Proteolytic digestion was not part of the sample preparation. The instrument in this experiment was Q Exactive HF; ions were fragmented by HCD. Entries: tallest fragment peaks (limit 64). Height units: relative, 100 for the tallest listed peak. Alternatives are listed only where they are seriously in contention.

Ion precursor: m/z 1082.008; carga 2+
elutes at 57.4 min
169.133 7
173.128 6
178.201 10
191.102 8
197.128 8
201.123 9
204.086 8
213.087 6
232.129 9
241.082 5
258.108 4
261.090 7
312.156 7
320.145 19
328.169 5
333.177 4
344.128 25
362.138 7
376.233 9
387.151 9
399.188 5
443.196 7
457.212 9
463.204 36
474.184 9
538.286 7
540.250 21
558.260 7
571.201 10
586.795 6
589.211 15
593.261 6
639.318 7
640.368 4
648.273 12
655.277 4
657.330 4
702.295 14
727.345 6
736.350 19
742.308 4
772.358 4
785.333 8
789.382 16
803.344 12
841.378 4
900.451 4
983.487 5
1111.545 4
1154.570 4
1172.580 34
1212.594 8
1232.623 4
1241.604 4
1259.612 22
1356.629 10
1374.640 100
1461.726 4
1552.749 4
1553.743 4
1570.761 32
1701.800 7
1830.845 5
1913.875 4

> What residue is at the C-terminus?
N, asparagine.

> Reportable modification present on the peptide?
Yes (acetylation on the N-terminus).

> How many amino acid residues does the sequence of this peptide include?
19 amino acid residues.

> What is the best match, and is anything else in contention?
1. [Acetyl]-SEQSDLTQKISDPVMETVN (99%)

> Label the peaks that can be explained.
| m/z | ion |
|---|---|
| 1374.64 | b12 |
| 1172.58 | b10 |
| 1570.76 | b14 |
| 344.13 | internal MET-H2O |
| 1259.61 | b11 |
| 736.35 | b13(2+) |
| 789.38 | y7 |
| 589.21 | b5 |
| 702.30 | b6 |
| 803.34 | b7 |
| 1356.63 | b12-H2O |
| 571.20 | b5-H2O |
| 387.15 | b3 |
| 457.21 | internal PVME |
| 232.13 | y2 |
| 201.12 | internal IS |
| 474.18 | b4 |
| 197.13 | internal PV |
| 785.33 | b7-H2O |
| 443.20 | internal DPVM |
| 169.13 | internal PV-CO |
| 312.16 | internal DPV |
| 1701.80 | b15 |
| 261.09 | internal ME |
| 362.14 | internal MET |
| 558.26 | internal PVMET |
| 727.35 | b13-H2O(2+) |
| 173.13 | internal IS-CO |
| 586.80 | b10(2+) |
| 593.26 | y5 |
| 213.09 | internal DP |
| 1830.85 | b16 |
| 241.08 | b2-H2O |
| 328.17 | internal PVM |
| 399.19 | internal SDPV |
| 1913.88 | b17-H2O |
| 333.18 | y3 |
| 1461.73 | y13 |
| 1241.60 | b11-H2O |
| 1553.74 | b14-NH3 |
| 1552.75 | b14-H2O |
| 1232.62 | y11 |
| 657.33 | internal PVMETV |
| 1154.57 | b10-H2O |
| 772.36 | y7-NH3 |
| 258.11 | internal EQ |

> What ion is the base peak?
That's b12 at m/z 1374.640, in other words the first 12 residues (SEQSDLTQKISD), charge 1+.

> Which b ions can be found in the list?
b3, b4, b5, b6, b7, b10, b11, b12, b13, b14, b15 and b16.

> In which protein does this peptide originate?
Reticulon-like protein (LOC112280554, A0A2K1KW69), residues 2 to 20.

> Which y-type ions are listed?
y2, y3, y5, y7, y11 and y13.